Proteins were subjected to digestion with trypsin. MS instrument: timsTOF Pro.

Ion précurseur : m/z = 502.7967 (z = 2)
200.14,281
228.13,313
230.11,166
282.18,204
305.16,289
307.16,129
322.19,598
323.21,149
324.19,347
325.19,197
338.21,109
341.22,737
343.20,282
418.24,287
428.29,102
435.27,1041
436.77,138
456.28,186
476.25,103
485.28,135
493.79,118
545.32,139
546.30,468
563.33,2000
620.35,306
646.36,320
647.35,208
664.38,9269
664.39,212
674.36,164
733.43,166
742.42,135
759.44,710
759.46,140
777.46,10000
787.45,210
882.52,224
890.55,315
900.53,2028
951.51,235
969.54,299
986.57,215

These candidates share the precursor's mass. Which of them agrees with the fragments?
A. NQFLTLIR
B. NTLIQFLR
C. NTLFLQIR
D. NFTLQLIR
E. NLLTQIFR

E: NLLTQIFR.

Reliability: 99%
Fragment ions:
  777.46 y6
  664.38 y5
  563.33 y4
  435.27 y3
  341.22 b3
  322.19 y2
  546.30 y4-NH3
  324.19 b3-NH3
  890.55 y7
  228.13 b2
  305.16 y2-NH3
  418.24 y3-NH3
  343.20 internal LTQ
  200.14 a2
  647.35 y5-NH3
  325.19 internal LTQ-H2O
  456.28 internal LLTQ
  230.11 internal TQ
  323.21 b3-H2O
  545.32 y4-H2O
  436.77 y7-H2O++
  493.79 precursor-H2O++